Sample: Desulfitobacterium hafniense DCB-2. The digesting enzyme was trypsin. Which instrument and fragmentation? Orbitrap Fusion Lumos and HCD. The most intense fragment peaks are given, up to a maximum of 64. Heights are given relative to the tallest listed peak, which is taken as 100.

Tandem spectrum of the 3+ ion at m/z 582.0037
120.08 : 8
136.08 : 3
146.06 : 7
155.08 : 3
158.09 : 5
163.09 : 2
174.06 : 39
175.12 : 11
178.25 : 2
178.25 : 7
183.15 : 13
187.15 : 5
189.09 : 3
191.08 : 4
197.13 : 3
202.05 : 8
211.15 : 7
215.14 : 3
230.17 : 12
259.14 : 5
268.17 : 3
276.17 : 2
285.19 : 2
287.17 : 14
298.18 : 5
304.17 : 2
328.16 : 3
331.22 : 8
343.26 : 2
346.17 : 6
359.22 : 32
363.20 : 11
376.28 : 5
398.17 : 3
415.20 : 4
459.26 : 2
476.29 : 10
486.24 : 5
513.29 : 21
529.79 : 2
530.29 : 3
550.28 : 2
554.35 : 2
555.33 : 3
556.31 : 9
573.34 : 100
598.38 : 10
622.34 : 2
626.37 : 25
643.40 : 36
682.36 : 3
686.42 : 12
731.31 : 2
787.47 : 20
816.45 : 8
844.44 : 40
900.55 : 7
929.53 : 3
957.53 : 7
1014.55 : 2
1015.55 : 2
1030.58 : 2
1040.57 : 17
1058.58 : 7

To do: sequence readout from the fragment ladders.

With m/z 582.0037 and charge 3+, the precursor has a neutral mass of 1742.989 Da.

y-ion ladder, read starting at the C-terminus, from H2O plus a proton (19.018):
y1 175.12: +156.10 = R
y2 276.17: +101.05 = T
y3 363.20: +87.03 = S
y4 476.29: +113.09 = L/I
y5 573.34: +97.05 = P
y6 686.42: +113.08 = L/I
y7 787.47: +101.05 = T
y8 900.55: +113.08 = L/I
Gap between the last y ion and the whole peptide (MH+): 843.45 = an open gap

b series (read from the N-terminus; start 1.007, a proton):
b1 359.22: +358.21 = E with the terminal +229.16
b3 513.29: +154.07 = maybe G + P; order not shown
b4 626.37: +113.08 = L/I
b ion 844.44: +218.07 = maybe A + M(+15.99), or M + S; order not shown
b ion 957.53: +113.09 = L/I
b ion 1058.58: +101.05 = T

Sequence with mass gaps: [+229.1629]-E<154.07>L<218.07>LTLPLSTR. Any L could be I.

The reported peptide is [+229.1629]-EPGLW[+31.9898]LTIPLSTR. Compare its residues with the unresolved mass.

Gap 154.07 -> PG (154.074)
Gap 218.07 -> W[+31.9898] (218.069)
Calculated mass 1742.977 Da; observed 1742.989 Da.

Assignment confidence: 0.90
Assignments: y5 (573.34) | b5 (844.44) | b1 (359.22) | b4 (626.37) | b3 (513.29) | y7 (787.47) | b7-H2O (1040.57) | y5^2 (287.17) | internal IP-CO (183.15) | y6 (686.42) | whole tag (230.17) | y3 (363.20) | y1 (175.12) | a4 (598.38) | y4 (476.29) | y5-NH3 (556.31) | a5 (816.45) | a1 (331.22) | internal IP (211.15) | b6 (957.53) | b7 (1058.58) | y8 (900.55) | y3-NH3 (346.17) | internal PGLW[+31.9898] (486.24) | internal LT-CO (187.15) | y2-NH3 (259.14) | internal PLS (298.18) | y1-NH3 (158.09) | y5-H2O (555.33) | internal LT-H2O (197.13) | internal LT (215.14) | internal PG (155.08) | internal ST (189.09) | a6 (929.53) | internal PGL (268.17) | y4-NH3 (459.26) | y2 (276.17) | a7 (1030.58)